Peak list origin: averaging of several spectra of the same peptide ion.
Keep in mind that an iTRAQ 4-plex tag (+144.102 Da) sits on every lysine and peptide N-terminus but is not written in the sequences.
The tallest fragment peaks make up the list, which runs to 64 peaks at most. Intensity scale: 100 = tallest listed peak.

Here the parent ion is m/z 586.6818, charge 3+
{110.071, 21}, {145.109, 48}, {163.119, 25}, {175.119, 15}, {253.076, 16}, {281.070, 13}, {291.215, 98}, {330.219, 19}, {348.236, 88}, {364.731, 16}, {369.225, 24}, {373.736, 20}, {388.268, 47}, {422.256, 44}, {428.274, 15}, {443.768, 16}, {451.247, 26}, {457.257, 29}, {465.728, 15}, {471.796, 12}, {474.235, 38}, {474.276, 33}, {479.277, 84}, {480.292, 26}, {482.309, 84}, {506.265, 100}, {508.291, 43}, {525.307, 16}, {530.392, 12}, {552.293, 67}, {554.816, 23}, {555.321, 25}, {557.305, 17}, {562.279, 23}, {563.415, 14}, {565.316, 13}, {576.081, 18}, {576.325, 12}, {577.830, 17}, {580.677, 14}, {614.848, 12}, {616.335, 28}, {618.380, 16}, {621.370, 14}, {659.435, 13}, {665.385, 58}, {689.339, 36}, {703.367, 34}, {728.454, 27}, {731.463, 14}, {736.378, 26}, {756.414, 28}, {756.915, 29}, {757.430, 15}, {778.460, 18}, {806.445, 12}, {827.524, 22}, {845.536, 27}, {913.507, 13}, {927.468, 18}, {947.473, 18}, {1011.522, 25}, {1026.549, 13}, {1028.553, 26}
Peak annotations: y_1 = 291.215 | y_2 = 348.236 | y_3 = 479.277 | y_4 = 616.335 | y_5 = 703.367 | y_7 = 913.507 | y_7^2 = 457.257 | b_2 = 530.392 | b_3 = 659.435 | b_3^2 = 330.219 | b_4^2 = 373.736 | b_5 = 845.536 | b_6^2 = 471.796 | b_4-18 = 728.454 | b_4-18^2 = 364.731 | b_5-18 = 827.524 | precursor-18^3 = 580.677 | immonium H = 110.071 | cleaved tag = 145.109
Possible identities:
1) KLESVPISHMGK, probability 99%
Molecular formula: C70[13C]9H136N19[15N]3O20S | Calculated mass: 1757.0235 Da | Cleavages seen: 10 of 11

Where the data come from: The specimen is from Plasmodium falciparum. The experiment used HCD for fragmentation.